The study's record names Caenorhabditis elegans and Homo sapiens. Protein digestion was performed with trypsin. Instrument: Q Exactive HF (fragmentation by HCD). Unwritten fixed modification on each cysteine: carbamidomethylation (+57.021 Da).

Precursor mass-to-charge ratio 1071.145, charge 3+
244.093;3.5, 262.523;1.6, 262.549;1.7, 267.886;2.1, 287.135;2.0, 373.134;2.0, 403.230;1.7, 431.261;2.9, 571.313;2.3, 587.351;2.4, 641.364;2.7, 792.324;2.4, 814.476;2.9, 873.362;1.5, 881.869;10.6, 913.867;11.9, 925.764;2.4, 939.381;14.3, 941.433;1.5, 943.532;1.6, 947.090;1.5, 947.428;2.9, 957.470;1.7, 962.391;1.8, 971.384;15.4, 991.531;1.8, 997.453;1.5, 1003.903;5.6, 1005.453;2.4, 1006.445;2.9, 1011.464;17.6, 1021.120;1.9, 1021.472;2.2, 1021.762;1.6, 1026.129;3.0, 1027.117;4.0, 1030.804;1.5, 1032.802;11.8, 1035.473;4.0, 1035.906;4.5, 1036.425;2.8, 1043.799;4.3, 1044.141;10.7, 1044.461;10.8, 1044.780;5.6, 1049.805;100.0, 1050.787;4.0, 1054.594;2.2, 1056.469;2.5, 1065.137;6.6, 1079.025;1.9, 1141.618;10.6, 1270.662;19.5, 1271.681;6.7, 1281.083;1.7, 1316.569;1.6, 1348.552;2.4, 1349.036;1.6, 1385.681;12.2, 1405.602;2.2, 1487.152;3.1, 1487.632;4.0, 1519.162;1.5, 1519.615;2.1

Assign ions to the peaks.
precursor-CH4SO^3+ at 1049.805, y11 at 1270.662, b15^2+ at 971.384, y12 at 1385.681, b14^2+ at 913.867, y25^3+ at 1032.802, y10 at 1141.618, precursor-H2O^3+ at 1065.137, b16^2+ at 1035.906, b2 at 244.093, y7 at 814.476, y5 at 587.351, b22^2+ at 1348.552, b12^2+ at 792.324, y10^2+ at 571.313, y2-NH3 at 287.135, b3 at 373.134, y18^2+ at 1079.025, b15-H2O^2+ at 962.391, y16^2+ at 957.470, y21-NH3^2+ at 1281.083, y3 at 403.230, y8 at 943.532, b25^2+ at 1519.162

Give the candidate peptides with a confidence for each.
DQEM[Oxidation]NYEESRREQDDEPTEQVAIVER
How sure: 0.99
Could also be: none found